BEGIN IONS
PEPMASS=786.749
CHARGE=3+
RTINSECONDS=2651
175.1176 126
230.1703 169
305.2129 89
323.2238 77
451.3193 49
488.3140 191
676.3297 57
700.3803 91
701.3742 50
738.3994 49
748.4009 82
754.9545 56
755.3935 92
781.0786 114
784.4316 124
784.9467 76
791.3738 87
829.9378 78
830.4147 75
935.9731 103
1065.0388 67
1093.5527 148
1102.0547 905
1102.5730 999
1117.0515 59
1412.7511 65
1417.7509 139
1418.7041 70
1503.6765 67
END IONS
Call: [TMTpro]-NQEDNTGK[TMTpro]YPDIISR 90%
Mods: a TMTpro tag on the N-terminus and a TMTpro tag on K8; Calculated monoisotopic mass: 2357.2472 Da; Explained intensity: 25%; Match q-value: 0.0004; From protein: DNA ligase 1 (LIG1, P18858); Position in protein: 590-604; Organism: Homo sapiens; Order not fixed by the main ion series: N1-D4, N5-K8, P10-D11, I12-S14
Fragment annotation: 175.1176 y1; 305.2129 whole tag; 488.3140 y4; 700.3803 y6; 748.4009 b8^2; 781.0786 prec-NH3^3; 784.4316 y11^2; 791.3738 b4; 829.9378 b9^2; 935.9731 b11^2

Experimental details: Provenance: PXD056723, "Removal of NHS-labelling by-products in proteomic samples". Species in the dataset: Homo sapiens and Bos taurus. The peptides come from proteins digested with trypsin. Spectra from Orbitrap Ascend, fragmentation method HCD.